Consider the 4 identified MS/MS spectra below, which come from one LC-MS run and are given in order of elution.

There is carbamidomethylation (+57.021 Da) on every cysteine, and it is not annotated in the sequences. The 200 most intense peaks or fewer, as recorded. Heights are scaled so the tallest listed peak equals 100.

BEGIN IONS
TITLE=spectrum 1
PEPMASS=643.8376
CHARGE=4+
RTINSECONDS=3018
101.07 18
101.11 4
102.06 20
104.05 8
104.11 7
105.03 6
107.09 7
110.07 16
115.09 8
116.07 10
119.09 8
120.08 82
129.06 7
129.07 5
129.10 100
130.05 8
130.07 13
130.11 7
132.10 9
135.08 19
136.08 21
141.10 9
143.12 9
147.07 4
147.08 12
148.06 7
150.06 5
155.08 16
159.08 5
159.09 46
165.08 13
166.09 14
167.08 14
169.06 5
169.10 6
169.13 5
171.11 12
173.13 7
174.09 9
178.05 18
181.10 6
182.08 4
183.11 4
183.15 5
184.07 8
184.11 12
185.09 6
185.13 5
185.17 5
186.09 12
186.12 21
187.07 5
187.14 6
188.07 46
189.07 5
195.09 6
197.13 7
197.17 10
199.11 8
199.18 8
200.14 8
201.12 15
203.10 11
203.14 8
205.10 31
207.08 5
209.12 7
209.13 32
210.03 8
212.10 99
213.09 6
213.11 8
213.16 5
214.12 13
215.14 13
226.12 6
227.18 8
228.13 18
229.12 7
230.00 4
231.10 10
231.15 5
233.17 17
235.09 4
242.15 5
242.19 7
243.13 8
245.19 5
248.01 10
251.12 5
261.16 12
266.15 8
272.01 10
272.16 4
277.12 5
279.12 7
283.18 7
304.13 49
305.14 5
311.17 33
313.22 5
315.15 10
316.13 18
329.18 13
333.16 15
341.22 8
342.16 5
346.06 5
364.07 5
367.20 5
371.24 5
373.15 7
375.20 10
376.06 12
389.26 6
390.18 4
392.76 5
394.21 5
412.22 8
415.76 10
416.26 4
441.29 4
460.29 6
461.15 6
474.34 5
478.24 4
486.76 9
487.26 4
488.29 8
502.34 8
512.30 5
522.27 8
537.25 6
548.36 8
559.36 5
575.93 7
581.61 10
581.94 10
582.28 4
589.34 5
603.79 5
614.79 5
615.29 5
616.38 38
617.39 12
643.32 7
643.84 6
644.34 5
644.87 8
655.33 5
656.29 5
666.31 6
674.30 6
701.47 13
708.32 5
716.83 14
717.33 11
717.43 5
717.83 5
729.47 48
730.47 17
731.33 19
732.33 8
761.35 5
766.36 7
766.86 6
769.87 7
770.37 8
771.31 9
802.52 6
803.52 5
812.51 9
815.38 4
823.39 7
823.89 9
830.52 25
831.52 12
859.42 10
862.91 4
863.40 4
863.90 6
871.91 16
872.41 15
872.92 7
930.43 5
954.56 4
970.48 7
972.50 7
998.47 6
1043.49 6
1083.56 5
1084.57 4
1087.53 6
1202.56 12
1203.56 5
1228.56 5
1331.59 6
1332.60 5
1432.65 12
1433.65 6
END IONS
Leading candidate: KLFIGGLTPNVTEDDLKGHFGQW (prob. 99%)
Modified residues: none | Calculated mass: 2571.3122 Da | Matched intensity: 43% | Measured neutral mass: 2571.321 Da
Fragment ions: 205.10 is y1+ +W; 333.16 is y2+ +Q; 390.18 is y3+ +G; 537.25 is y4+ +F; 674.30 is y5+ +H; 731.33 is y6+ +G; 859.42 is y7+ +K; 972.50 is y8+ +L; 486.76 is y8++; 1087.53 is y9+ +D; 1202.56 is y10+ +D; 1331.59 is y11+ +E; 666.31 is y11++; 1432.65 is y12+ +T; 716.83 is y12++; 766.36 is y13++ +V; 823.39 is y14++ +N; 871.91 is y15++ +P; 581.61 is y15+++; 242.19 is b2+ +KL; 389.26 is b3+ +F; 502.34 is b4+ +I; 559.36 is b5+ +G; 616.38 is b6+ +G; 729.47 is b7+ +L; 830.52 is b8+ +T; 415.76 is b8++; 315.15 is y2-H2O+; 316.13 is y2-NH3+; 373.15 is y3-NH3+; 478.24 is y8-NH3++; 708.32 is y12-NH3++; 862.91 is y15-H2O++; 371.24 is b3-H2O+; 186.12 is b3-H2O++; 812.51 is b8-H2O+; 512.30 is b10-H2O++; 1083.56 is b20-NH3++; 101.11 is a1+; 474.34 is a4+; 701.47 is a7+; 802.52 is a8+; 643.84 is p++++; 228.13 is internal-IGG; 272.16 is internal-GLT; 311.17 is internal-PNV; 329.18 is internal-GGLT; 341.22 is internal-IGGL; 342.16 is internal-GHF; 375.20 is internal-FIGG; 412.22 is internal-TPNV; 461.15 is internal-TEDD; 656.29 is internal-PNVTED; 101.07 is imm(Q); 102.06 is imm(E); 110.07 is imm(H); 120.08 is imm(F); 159.09 is imm(W); 416.26 is b8++ isotope; 487.26 is y8++ isotope; 581.94 is y15+++ isotope; 582.28 is y15+++ 2nd isotope; 617.39 is b6+ isotope; 717.33 is y12++ isotope; 717.83 is y12++ 2nd isotope; 730.47 is b7+ isotope; 732.33 is y6+ isotope; 766.86 is y13++ isotope; 803.52 is a8+ isotope; 823.89 is y14++ isotope; 831.52 is b8+ isotope; 863.40 is y15-H2O++ isotope; 863.90 is y15-H2O++ 2nd isotope; 872.41 is y15++ isotope; 872.92 is y15++ 2nd isotope; 1203.56 is y10+ isotope; 1332.60 is y11+ isotope; 1433.65 is y12+ isotope

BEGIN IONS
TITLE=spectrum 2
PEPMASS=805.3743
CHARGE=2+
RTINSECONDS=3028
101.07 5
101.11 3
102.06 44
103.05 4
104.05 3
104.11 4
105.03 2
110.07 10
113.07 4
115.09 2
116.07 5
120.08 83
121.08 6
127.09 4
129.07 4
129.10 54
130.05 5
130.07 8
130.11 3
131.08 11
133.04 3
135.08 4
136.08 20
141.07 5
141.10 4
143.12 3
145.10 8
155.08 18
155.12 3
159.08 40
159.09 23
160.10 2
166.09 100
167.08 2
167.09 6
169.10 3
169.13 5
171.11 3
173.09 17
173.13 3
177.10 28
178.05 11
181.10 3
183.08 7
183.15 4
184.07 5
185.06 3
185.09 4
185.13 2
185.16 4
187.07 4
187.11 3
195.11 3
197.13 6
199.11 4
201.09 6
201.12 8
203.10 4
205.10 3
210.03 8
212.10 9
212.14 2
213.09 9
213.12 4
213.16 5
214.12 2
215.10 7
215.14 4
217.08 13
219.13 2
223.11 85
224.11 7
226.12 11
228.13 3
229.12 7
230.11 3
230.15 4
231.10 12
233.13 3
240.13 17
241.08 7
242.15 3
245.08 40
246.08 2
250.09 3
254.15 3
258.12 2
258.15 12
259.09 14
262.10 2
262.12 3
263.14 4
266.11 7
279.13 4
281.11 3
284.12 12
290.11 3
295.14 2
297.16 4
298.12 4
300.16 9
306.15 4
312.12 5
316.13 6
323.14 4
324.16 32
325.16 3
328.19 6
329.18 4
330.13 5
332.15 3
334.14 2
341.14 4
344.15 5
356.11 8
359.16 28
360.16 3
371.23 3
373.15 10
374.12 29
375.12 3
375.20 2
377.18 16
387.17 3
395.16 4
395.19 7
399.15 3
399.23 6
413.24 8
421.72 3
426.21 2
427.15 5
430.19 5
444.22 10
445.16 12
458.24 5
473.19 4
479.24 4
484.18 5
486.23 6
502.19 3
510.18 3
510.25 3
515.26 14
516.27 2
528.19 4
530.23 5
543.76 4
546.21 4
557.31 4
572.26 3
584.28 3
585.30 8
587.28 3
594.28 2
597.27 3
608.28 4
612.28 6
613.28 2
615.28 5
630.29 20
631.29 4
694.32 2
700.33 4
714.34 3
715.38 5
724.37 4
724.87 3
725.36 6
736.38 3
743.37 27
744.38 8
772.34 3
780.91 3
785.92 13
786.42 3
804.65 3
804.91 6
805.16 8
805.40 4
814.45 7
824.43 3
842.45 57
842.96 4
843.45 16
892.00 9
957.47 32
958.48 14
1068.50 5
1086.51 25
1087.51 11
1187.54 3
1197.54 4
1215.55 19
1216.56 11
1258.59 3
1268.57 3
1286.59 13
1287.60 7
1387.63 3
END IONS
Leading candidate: KEWADLVDEEATGF (prob. 99%)
Modified residues: none | Calculated mass: 1608.7308 Da | Matched intensity: 70% | Measured neutral mass: 1608.734 Da
Fragment ions: 166.09 is y1+ +F; 223.11 is y2+ +G; 324.16 is y3+ +T; 395.19 is y4+ +A; 258.15 is b2+ +KE; 444.22 is b3+ +W; 515.26 is b4+ +A; 630.29 is b5+ +D; 743.37 is b6+ +L; 842.45 is b7+ +V; 421.72 is b7++; 957.47 is b8+ +D; 479.24 is b8++; 1086.51 is b9+ +E; 543.76 is b9++; 1215.55 is b10+ +E; 608.28 is b10++; 1286.59 is b11+ +A; 1387.63 is b12+ +T; 694.32 is b12++; 205.10 is y2-H2O+; 306.15 is y3-H2O+; 377.18 is y4-H2O+; 240.13 is b2-H2O+; 426.21 is b3-H2O+; 612.28 is b5-H2O+; 725.36 is b6-H2O+; 824.43 is b7-H2O+; 1068.50 is b9-H2O+; 1197.54 is b10-H2O+; 1268.57 is b11-H2O+; 101.11 is a1+; 230.15 is a2+; 715.38 is a6+; 814.45 is a7+; 1258.59 is a11+; 131.08 is internal-TG-CO; 141.07 is internal-TG-H2O; 145.10 is internal-AT-CO; 155.08 is internal-AT-H2O; 159.08 is internal-TG; 173.09 is internal-AT; 183.08 is internal-EA-H2O; 185.16 is internal-LV-CO; 187.07 is internal-AD; 187.11 is internal-VD-CO; 201.09 is internal-EA; 201.12 is internal-DL-CO; 212.10 is internal-ATG-H2O; 213.16 is internal-LV; 215.10 is internal-VD; 217.08 is internal-DE-CO; 229.12 is internal-DL; 230.11 is internal-ATG; 231.10 is internal-EE-CO; 241.08 is internal-EE-H2O; 245.08 is internal-DE; 258.12 is internal-WA; 259.09 is internal-EE; 298.12 is internal-EW-H2O; 300.16 is internal-ADL; 312.12 is internal-EEA-H2O; 316.13 is internal-EW; 328.19 is internal-DLV; 330.13 is internal-EEA; 344.15 is internal-VDE; 356.11 is internal-DEE-H2O; 359.16 is internal-EATG; 373.15 is internal-WAD; 374.12 is internal-DEE; 387.17 is internal-EWA; 399.23 is internal-ADLV; 445.16 is internal-DEEA; 473.19 is internal-VDEE; 486.23 is internal-WADL; 502.19 is internal-EWAD; 102.06 is imm(E); 120.08 is imm(F); 159.09 is imm(W); 121.08 is imm(F) isotope; 160.10 is imm(W) isotope; 167.09 is y1+ isotope; 224.11 is y2+ isotope; 246.08 is internal-DE isotope; 325.16 is y3+ isotope; 360.16 is internal-EATG isotope; 375.12 is internal-DEE isotope; 516.27 is b4+ isotope; 613.28 is b5-H2O+ isotope; 631.29 is b5+ isotope; 744.38 is b6+ isotope; 843.45 is b7+ isotope; 958.48 is b8+ isotope; 1087.51 is b9+ isotope; 1216.56 is b10+ isotope; 1287.60 is b11+ isotope

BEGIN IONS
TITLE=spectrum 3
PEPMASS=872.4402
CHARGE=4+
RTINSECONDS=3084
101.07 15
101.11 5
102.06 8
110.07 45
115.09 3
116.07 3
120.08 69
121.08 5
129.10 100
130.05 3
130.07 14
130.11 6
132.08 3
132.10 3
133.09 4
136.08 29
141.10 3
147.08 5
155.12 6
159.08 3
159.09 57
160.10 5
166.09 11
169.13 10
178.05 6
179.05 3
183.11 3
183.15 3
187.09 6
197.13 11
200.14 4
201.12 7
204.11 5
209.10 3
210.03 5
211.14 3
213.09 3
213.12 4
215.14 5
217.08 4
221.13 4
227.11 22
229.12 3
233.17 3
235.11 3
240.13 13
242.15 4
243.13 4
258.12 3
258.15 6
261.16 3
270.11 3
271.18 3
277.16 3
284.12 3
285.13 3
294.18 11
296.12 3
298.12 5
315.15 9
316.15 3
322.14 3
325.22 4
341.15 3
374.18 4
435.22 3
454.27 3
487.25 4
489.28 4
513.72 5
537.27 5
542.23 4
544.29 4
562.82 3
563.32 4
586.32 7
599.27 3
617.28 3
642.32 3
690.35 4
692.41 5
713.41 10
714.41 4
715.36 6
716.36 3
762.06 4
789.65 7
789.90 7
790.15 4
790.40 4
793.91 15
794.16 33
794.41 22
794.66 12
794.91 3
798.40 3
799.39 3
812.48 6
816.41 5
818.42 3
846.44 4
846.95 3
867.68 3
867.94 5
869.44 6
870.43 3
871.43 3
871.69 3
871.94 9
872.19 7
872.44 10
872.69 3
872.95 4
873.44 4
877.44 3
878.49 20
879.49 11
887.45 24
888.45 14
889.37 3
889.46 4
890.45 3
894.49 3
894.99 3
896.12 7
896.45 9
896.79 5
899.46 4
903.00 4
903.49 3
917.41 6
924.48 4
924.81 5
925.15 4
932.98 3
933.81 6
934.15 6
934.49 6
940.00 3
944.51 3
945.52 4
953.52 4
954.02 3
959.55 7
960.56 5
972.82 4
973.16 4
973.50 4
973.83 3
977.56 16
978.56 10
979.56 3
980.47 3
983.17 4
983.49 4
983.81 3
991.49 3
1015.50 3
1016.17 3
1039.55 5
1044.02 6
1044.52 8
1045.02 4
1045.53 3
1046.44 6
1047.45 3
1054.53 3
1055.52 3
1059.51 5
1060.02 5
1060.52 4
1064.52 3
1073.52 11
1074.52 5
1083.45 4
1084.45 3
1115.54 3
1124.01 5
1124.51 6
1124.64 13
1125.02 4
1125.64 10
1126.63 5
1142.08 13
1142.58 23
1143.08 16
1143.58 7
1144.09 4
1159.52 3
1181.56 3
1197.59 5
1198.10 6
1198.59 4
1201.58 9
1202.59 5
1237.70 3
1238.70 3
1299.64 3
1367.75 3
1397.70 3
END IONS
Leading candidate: KAASEVETAWQPVKECTSDELFVWRIEKF via the M+3 peak (prob. 99%)
Modified residues: only the fixed ones | Calculated mass: 3482.7180 Da | Matched intensity: 44% | Measured neutral mass: 3485.732 Da (M+3 peak)
Fragment ions: 166.09 is y1+ +F; 294.18 is y2+ +K; 692.41 is y5+ +RIE; 878.49 is y6+ +W; 977.56 is y7+ +V; 489.28 is y7++; 1124.64 is y8+ +F; 562.82 is y8++; 1237.70 is y9+ +L; 1044.02 is y16++; 1142.08 is y18++ +PV; 200.14 is b2+ +KA; 271.18 is b3+ +A; 487.25 is b5+ +SE; 586.32 is b6+ +V; 715.36 is b7+ +E; 816.41 is b8+ +T; 887.45 is b9+ +A; 1073.52 is b10+ +W; 537.27 is b10++; 1201.58 is b11+ +Q; 1397.70 is b13+ +PV; 1059.51 is b19++; 1124.01 is b20++ +E; 983.49 is b25+++; 277.16 is y2-NH3+; 959.55 is y7-H2O+; 1197.59 is y19-NH3++; 183.11 is b2-NH3+; 798.40 is b8-H2O+; 869.44 is b9-H2O+; 435.22 is b9-H2O++; 1055.52 is b10-H2O+; 690.35 is b13-H2O++; 101.11 is a1+; 1045.53 is a10+; 871.69 is p++++; 316.15 is internal-SEV; 325.22 is internal-PVK; 454.27 is internal-PVKE; 101.07 is imm(Q); 102.06 is imm(E); 120.08 is imm(F); 159.09 is imm(W); 121.08 is imm(F) isotope; 160.10 is imm(W) isotope; 563.32 is y8++ isotope; 716.36 is b7+ isotope; 870.43 is b9-H2O+ isotope; 871.43 is b9-H2O+ 2nd isotope; 871.94 is p++++ isotope; 872.19 is p++++ 2nd isotope; 872.44 is p++++ 3rd isotope; 879.49 is y6+ isotope; 888.45 is b9+ isotope; 889.46 is b9+ 2nd isotope; 960.56 is y7-H2O+ isotope; 978.56 is y7+ isotope; 979.56 is y7+ 2nd isotope; 1044.52 is y16++ isotope; 1045.02 is y16++ 2nd isotope; 1060.02 is b19++ isotope; 1060.52 is b19++ 2nd isotope; 1074.52 is b10+ isotope; 1124.51 is b20++ isotope; 1125.02 is b20++ 2nd isotope; 1125.64 is y8+ isotope; 1126.63 is y8+ 2nd isotope; 1142.58 is y18++ isotope; 1143.08 is y18++ 2nd isotope; 1143.58 is y18++ 3rd isotope; 1198.10 is y19-NH3++ isotope; 1198.59 is y19-NH3++ 2nd isotope; 1202.59 is b11+ isotope; 1238.70 is y9+ isotope

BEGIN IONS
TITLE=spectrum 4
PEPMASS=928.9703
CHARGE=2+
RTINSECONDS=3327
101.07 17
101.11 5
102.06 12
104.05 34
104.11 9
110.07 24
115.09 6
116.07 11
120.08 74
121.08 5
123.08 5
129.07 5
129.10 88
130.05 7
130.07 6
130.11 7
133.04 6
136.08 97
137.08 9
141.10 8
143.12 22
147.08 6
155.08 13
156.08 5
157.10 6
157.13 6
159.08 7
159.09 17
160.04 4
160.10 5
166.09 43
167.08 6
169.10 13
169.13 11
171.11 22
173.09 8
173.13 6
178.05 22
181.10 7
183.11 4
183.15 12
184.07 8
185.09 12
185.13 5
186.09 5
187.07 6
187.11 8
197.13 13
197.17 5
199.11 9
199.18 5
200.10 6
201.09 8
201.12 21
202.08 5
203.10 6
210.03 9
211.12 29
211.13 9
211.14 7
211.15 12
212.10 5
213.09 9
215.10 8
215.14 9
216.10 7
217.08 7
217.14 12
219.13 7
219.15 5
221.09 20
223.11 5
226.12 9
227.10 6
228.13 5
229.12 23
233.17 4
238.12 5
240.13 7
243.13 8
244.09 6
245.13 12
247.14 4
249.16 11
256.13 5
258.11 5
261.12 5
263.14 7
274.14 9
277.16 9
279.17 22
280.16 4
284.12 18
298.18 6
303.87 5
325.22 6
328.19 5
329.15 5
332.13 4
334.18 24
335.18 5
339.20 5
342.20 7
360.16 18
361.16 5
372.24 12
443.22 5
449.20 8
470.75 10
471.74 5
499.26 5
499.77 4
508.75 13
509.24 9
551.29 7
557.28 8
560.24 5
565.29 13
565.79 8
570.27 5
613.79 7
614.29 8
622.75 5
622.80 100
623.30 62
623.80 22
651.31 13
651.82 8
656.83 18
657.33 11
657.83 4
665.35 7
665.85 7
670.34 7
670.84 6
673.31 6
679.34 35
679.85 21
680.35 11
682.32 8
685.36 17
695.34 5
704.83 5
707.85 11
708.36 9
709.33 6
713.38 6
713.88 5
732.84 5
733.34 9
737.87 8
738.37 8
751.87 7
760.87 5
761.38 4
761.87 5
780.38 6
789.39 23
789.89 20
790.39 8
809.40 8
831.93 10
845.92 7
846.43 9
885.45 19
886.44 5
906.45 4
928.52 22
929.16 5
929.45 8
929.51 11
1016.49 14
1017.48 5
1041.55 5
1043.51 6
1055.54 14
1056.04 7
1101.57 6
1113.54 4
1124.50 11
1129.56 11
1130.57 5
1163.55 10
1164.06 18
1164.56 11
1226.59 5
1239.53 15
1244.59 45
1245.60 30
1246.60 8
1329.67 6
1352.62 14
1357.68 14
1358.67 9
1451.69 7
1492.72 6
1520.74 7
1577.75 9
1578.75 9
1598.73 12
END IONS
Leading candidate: KSRPTDAEMLDLYGLF via the M+1 peak (prob. 99%)
Modified residues: none | Calculated mass: 1854.9186 Da | Matched intensity: 52% | Measured neutral mass: 1855.926 Da (M+1 peak)
Fragment ions: 166.09 is y1+ +F; 279.17 is y2+ +L; 499.26 is y4+ +YG; 372.24 is b3+ +KSR; 685.36 is b6+ +PTD; 885.45 is b8+ +AE; 443.22 is b8++; 1016.49 is b9+ +M; 508.75 is b9++; 1129.56 is b10+ +L; 565.29 is b10++; 1244.59 is b11+ +D; 622.80 is b11++; 1357.68 is b12+ +L; 679.34 is b12++; 1520.74 is b13+ +Y; 760.87 is b13++; 1577.75 is b14+ +G; 789.39 is b14++; 845.92 is b15++ +L; 199.11 is b2-NH3+; 1226.59 is b11-H2O+; 613.79 is b11-H2O++; 614.29 is b11-NH3++; 670.34 is b12-H2O++; 751.87 is b13-H2O++; 780.38 is b14-H2O++; 101.11 is a1+; 1101.57 is a10+; 143.12 is internal-GL-CO; 159.08 is internal-DA-CO; 171.11 is internal-GL; 173.09 is internal-AE-CO; 187.07 is internal-DA; 201.09 is internal-AE; 201.12 is internal-LD-CO; 217.08 is internal-TD; 217.14 is internal-ML-CO; 221.09 is internal-YG; 229.12 is internal-LD; 245.13 is internal-ML; 249.16 is internal-LY-CO; 277.16 is internal-LY; 332.13 is internal-AEM; 334.18 is internal-LYG; 342.20 is internal-LDL; 360.16 is internal-MLD; 449.20 is internal-DLYG; 102.06 is imm(E); 104.05 is imm(M); 120.08 is imm(F); 136.08 is imm(Y); 121.08 is imm(F) isotope; 137.08 is imm(Y) isotope; 335.18 is internal-LYG isotope; 361.16 is internal-MLD isotope; 509.24 is b9++ isotope; 565.79 is b10++ isotope; 623.30 is b11++ isotope; 623.80 is b11++ 2nd isotope; 670.84 is b12-H2O++ isotope; 679.85 is b12++ isotope; 680.35 is b12++ 2nd isotope; 761.38 is b13++ isotope; 789.89 is b14++ isotope; 790.39 is b14++ 2nd isotope; 846.43 is b15++ isotope; 1017.48 is b9+ isotope; 1130.57 is b10+ isotope; 1245.60 is b11+ isotope; 1246.60 is b11+ 2nd isotope; 1358.67 is b12+ isotope; 1578.75 is b14+ isotope

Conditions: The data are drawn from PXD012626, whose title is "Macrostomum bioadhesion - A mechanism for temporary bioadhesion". Sample from Macrostomum lignano. Sample details: strain: DV1; material: tail tissue; extract: deglycosylated. Proteins were proteolysed with Lys-N. Setup: Q Exactive, HCD.